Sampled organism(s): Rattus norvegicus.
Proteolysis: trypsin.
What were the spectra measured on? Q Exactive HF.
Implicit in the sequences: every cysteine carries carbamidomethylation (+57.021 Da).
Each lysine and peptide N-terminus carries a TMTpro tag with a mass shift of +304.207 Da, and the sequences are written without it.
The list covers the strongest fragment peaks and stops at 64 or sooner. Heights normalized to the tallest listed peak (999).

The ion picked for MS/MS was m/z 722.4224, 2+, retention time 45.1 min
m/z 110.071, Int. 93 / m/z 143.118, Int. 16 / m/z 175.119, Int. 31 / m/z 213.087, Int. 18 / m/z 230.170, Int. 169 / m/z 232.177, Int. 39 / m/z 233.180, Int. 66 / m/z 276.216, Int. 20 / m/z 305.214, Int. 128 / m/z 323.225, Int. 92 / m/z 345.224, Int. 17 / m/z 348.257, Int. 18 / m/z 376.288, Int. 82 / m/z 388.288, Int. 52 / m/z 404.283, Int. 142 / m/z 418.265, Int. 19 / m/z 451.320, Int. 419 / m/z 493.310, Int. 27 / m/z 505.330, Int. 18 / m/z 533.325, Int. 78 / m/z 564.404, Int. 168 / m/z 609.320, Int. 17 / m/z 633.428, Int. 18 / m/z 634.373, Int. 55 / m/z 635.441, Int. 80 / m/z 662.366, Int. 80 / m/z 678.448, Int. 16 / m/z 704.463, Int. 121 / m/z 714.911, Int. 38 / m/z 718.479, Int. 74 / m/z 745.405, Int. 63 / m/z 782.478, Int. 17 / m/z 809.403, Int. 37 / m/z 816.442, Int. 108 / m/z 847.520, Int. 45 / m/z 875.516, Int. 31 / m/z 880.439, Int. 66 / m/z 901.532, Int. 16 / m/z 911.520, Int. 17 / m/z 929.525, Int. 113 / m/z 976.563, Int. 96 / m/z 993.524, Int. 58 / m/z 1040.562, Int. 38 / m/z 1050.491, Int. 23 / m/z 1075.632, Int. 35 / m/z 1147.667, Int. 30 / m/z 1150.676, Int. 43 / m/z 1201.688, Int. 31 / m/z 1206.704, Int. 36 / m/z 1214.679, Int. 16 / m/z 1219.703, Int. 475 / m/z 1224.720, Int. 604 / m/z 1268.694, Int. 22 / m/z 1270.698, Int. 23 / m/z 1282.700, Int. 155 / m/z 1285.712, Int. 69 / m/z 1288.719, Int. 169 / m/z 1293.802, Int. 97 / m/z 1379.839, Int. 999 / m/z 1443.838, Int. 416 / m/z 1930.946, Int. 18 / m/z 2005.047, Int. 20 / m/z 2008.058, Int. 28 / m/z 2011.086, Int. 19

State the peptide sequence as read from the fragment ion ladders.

At charge 2+, a precursor m/z of 722.4224 gives a neutral mass of 1442.830 Da.

y series, C-terminal end first, starting from the mass of water plus a proton (19.018):
y1 451.320: +432.302 = K(+304.21)
y2 564.404: +113.084 = L/I
y3 635.441: +71.037 = A
y4 782.478: +147.037 = M(+15.99)
y5 911.520: +129.042 = E
y6 1040.562: +129.042 = E
Spacing between the final y ion and MH+: 403.28 = V with the terminal +304.21

The b ladder begins at 1.007 (a proton) and is read from the N-terminus:
b1 404.283: +403.276 = V with the terminal +304.21
b2 533.325: +129.042 = E
b3 662.366: +129.041 = E
b4 809.403: +147.037 = M(+15.99)
b5 880.439: +71.036 = A
b6 993.524: +113.085 = L/I
Beyond the last b ion, up to the whole peptide (MH+, less water): 432.30 = K(+304.21)

matched_peptide = VEEM[Oxidation]AIK; calculated_mass = 1442.830 Da. The ladders do not distinguish L from I.

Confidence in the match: highly likely, 95%
Peak annotations:
- 451.320: y1
- 564.404: y2
- 635.441: y3
- 782.478: y4
- 911.520: y5
- 1040.562: y6
- 404.283: b1
- 533.325: b2
- 662.366: b3
- 809.403: b4
- 880.439: b5
- 993.524: b6
- 718.479: y4-CH4SO
- 847.520: y5-CH4SO
- 976.563: y6-CH4SO
- 745.405: b4-CH4SO
- 816.442: b5-CH4SO
- 929.525: b6-CH4SO
- 376.288: a1
- 505.330: a2
- 634.373: a3
- 1443.838: prec
- 305.214: tag ion